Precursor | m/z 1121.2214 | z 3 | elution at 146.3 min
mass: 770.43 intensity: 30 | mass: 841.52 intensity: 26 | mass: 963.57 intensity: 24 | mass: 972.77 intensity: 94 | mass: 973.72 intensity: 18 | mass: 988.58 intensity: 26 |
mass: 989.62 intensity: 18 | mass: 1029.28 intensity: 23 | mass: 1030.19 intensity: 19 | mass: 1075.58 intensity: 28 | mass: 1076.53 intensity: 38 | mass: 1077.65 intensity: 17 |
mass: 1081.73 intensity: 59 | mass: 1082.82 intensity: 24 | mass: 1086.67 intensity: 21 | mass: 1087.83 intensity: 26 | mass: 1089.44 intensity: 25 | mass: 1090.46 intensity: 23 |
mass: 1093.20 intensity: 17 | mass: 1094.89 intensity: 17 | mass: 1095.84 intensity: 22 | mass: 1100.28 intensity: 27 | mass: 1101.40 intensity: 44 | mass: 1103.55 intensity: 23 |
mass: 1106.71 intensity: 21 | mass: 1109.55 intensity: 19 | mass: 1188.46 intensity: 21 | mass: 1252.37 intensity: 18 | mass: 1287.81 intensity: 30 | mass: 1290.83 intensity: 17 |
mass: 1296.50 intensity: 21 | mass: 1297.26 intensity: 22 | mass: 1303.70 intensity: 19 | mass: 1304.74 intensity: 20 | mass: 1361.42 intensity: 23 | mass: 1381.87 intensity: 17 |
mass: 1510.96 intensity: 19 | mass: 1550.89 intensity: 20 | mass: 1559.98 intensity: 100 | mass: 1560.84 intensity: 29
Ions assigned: 770.43 = y7, 841.52 = y8 +A, 988.58 = y9 +F, 1075.58 = y10 +S, 1361.42 = y24^2, 1087.83 = b20^2, 1296.50 = b24^2, 1381.87 = b26^2 +GL, 1559.98 = b29^2 +EQV, 1303.70 = y23-18^2, 1287.81 = b24-18^2, 1550.89 = b29-18^2, 989.62 = y9 iso1
Candidate: ATVNPSAPRC[+57.0215]M[+15.9949]WSSALNSLNLSFAGLEQVPK - 90%
PTMs: carbamidomethylation on C10 and oxidation on M11
Elemental formula: C146H233N41O46S2
Theoretical neutral mass: 3360.6595 Da
Mass error: -5.1 ppm
Intensity explained: 35%
Backbone bonds with an ion: 8 of 30
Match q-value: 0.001
Source protein: Monocyte differentiation antigen CD14 (CD14, P08571)
Precursor neutral mass: 3360.642 Da

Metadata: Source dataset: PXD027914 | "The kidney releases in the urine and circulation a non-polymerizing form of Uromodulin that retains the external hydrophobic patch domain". The biological source of the sample is Homo sapiens. Conditions of this sample: method: Orbitrap Fusion Lumos, trypsin digest, CID. Peptides were produced with trypsin as the protease. The fragmentation method was CID. Fragments were measured at unit resolution, so match them within 0.5 m/z.